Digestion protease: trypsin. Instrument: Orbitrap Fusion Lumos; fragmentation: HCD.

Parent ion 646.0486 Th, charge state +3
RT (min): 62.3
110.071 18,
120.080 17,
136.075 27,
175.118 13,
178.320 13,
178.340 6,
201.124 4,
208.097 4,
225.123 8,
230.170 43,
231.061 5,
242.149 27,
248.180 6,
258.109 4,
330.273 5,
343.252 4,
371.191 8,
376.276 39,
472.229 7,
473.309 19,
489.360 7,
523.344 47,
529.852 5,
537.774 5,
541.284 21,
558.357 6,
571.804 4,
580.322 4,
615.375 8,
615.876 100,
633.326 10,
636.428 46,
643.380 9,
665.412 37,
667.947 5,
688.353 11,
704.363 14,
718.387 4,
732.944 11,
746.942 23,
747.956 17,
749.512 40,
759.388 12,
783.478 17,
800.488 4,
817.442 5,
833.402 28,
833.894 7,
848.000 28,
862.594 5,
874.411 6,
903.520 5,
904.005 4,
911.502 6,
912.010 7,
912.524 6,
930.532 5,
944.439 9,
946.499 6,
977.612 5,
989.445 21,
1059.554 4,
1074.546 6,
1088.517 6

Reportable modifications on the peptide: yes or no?
Yes. On the peptide: carbamidomethylation on C5, a TMT 6/10/11-plex tag on K6 and a TMT 6/10/11-plex tag on K12.

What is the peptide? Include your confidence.
LQEAC[+57.0215]K[+229.1629]DILLFK[+229.1629] (0.99)

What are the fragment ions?
immonium F (120.080) | b2-NH3 (225.123) | cleaved tag (230.170) | b2 (242.149) | b3 (371.191) | y1 (376.276) | y2 (523.344) | b7++ (537.774) | int(C[+57.0215]K[+229.1629]D) (633.326) | y3 (636.428) | y7++ (667.947) | int(AC[+57.0215]K[+229.1629]D) (704.363) | y8++ (747.956) | y4 (749.512) | y9++ (783.478) | y10++ (848.000) | y5 (862.594) | y11-NH3++ (903.520) | y6 (977.612) | b7 (1074.546)

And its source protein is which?
cAMP-dependent protein kinase type II-alpha regulatory subunit (PRKAR2A, P13861), residues 130 to 141; the same sequence is also encoded elsewhere (other genes: 1).